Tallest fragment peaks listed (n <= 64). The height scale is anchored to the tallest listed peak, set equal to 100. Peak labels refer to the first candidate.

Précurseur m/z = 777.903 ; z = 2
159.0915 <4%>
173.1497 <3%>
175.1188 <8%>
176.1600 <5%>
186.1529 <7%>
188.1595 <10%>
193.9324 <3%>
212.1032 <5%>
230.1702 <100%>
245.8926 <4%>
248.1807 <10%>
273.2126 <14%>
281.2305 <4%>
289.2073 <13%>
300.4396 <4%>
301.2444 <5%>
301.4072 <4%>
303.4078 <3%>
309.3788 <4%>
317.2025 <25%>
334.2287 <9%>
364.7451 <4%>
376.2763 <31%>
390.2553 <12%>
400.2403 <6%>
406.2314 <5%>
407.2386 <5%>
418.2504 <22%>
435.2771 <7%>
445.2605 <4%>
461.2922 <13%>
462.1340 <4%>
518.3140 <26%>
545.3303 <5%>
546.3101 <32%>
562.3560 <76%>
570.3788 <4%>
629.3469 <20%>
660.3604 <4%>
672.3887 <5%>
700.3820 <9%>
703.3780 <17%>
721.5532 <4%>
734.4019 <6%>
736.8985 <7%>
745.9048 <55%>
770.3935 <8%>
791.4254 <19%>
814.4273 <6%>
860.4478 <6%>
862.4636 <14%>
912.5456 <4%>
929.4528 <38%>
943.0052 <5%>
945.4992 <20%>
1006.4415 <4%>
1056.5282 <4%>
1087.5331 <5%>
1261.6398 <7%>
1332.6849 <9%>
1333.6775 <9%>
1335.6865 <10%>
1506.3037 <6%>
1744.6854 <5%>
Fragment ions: y(1) 376.28 | y(2) 562.36 | y(4) 734.40 | y(5) 791.43 | y(6) 862.46 | b(1) 317.20 | b(2) 418.25 | b(3) 546.31 | y(2)-NH3 545.33 | y(3)-NH3 660.36 | y(7)-CH4SO 945.50 | b(2)-H2O 400.24 | b(4)-CH4SO 629.35 | b(5)-CH4SO 700.38 | b(7)-CH4SO 814.43 | b(8)-CH4SO 929.45 | a(1) 289.21 | a(2) 390.26 | a(3) 518.31 | prec-CH4SO++ 745.90 | Imm-W 159.09 | cleaved tag 230.17
First choice: [TMT6plex]-STQM[Oxidation]AGGDWK[TMT6plex] (high, 99%)
Formula: C61[13C]8H109N15[15N]2O21S; Theoretical neutral mass: 1553.7914 Da; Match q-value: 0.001; Species: Rattus norvegicus; Order taken from the database: G7-D8

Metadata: The sample is from Rattus norvegicus. Sample details: material: whole brain. Proteins were subjected to digestion with trypsin. Acquisition details: instrument Orbitrap Fusion, fragmentation HCD.